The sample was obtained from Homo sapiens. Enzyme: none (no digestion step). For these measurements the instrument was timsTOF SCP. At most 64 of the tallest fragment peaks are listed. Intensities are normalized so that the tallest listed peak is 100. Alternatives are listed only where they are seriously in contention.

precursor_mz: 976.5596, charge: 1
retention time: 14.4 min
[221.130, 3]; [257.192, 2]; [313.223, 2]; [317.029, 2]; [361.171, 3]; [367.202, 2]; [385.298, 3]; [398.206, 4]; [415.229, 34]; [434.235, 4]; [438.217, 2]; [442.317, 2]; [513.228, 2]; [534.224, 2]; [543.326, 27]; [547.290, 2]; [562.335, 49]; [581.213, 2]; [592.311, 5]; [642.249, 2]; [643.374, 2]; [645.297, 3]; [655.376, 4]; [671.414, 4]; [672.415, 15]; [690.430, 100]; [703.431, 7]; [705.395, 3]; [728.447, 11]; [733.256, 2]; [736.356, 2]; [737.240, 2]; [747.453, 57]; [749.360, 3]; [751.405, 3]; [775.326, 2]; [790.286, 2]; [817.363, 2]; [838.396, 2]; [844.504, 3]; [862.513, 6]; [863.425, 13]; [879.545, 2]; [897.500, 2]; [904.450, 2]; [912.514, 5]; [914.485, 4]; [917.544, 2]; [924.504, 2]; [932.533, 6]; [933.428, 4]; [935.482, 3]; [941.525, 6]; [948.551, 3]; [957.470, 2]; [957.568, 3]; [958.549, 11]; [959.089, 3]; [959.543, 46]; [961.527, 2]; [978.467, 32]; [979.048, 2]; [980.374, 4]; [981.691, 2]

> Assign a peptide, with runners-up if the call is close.
TFGKKKGPN (high)

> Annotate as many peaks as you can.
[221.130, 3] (a2); [257.192, 2] (none); [313.223, 2] (none); [317.029, 2] (none); [361.171, 3] (none); [367.202, 2] (none); [385.298, 3] (int KKK); [398.206, 4] (y4-NH3); [415.229, 34] (y4); [434.235, 4] (b4); [438.217, 2] (none); [442.317, 2] (int GKKK); [513.228, 2] (none); [534.224, 2] (none); [543.326, 27] (y5); [547.290, 2] (none); [562.335, 49] (b5); [581.213, 2] (none); [592.311, 5] (none); [642.249, 2] (none); [643.374, 2] (none); [645.297, 3] (none); [655.376, 4] (none); [671.414, 4] (y6); [672.415, 15] (b6-H2O); [690.430, 100] (b6); [703.431, 7] (none); [705.395, 3] (none); [728.447, 11] (y7); [733.256, 2] (none); [736.356, 2] (none); [737.240, 2] (none); [747.453, 57] (b7); [749.360, 3] (none); [751.405, 3] (none); [775.326, 2] (none); [790.286, 2] (none); [817.363, 2] (none); [838.396, 2] (none); [844.504, 3] (b8); [862.513, 6] (none); [863.425, 13] (none); [879.545, 2] (none); [897.500, 2] (none); [904.450, 2] (none); [912.514, 5] (none); [914.485, 4] (none); [917.544, 2] (none); [924.504, 2] (none); [932.533, 6] (none); [933.428, 4] (none); [935.482, 3] (none); [941.525, 6] (none); [948.551, 3] (none); [957.470, 2] (none); [957.568, 3] (none); [958.549, 11] (parent-H2O); [959.089, 3] (none); [959.543, 46] (parent-NH3); [961.527, 2] (none); [978.467, 32] (none); [979.048, 2] (none); [980.374, 4] (none); [981.691, 2] (none)

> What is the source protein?
Ubiquitin-like FUBI-ribosomal protein eS30 fusion protein (FAU, P62861), residues 122 to 130.

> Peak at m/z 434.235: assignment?
The ion b4 gives the peak at m/z 434.235; it corresponds to the first 4 residues (TFGK), charge 1+.

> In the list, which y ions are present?
y4, y5, y6 and y7.